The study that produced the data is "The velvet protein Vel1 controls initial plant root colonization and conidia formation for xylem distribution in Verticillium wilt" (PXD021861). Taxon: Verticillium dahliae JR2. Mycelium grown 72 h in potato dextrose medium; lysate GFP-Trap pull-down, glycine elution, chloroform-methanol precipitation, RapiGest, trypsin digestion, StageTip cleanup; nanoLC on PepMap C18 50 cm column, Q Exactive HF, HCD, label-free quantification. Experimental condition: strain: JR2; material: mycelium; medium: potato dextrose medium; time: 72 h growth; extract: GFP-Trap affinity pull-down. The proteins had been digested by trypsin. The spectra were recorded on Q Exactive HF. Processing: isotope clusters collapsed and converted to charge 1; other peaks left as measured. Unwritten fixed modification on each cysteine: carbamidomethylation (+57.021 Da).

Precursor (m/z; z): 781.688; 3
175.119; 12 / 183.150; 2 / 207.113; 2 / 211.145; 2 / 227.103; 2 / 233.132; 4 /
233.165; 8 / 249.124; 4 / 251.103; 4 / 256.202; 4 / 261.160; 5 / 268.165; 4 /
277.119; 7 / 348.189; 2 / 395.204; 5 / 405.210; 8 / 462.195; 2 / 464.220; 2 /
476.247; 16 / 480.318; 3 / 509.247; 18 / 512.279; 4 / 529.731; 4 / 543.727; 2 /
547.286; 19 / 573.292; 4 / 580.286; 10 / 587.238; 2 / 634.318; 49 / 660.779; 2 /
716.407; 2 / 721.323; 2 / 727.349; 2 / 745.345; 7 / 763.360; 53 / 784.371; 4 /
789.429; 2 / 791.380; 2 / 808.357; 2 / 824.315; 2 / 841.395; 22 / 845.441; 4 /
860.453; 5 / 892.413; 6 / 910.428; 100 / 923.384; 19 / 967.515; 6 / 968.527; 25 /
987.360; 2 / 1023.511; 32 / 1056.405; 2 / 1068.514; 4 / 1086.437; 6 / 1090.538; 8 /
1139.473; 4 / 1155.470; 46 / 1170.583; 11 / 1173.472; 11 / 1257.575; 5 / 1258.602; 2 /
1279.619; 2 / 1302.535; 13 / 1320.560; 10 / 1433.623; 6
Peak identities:
175.12	y1
405.21	y3
476.25	y4
547.29	y5
634.32	y6
763.36	y7
910.43	y8
1023.51	y9
1170.58	y10
395.20	b4
509.25	b5
721.32	b7
808.36	b8
923.38	b9
462.20	b9++
1086.44	b10
543.73	b10++
1173.47	b11
587.24	b11++
1320.56	b12
660.78	b12++
1433.62	b13
745.35	y7-H2O
892.41	y8-H2O
1155.47	b11-H2O
1302.54	b12-H2O
233.17	internal FL-CO
249.12	internal FE-CO
251.10	internal YS
261.16	internal FL
277.12	internal FE
348.19	internal SFL
Proposed peptides:
  VSAHNPDSDYSFLFESAATER 99%
Formula: C102H147N27O37 | Theoretical neutral mass: 2342.0451 Da | Bonds covered: 15 of 20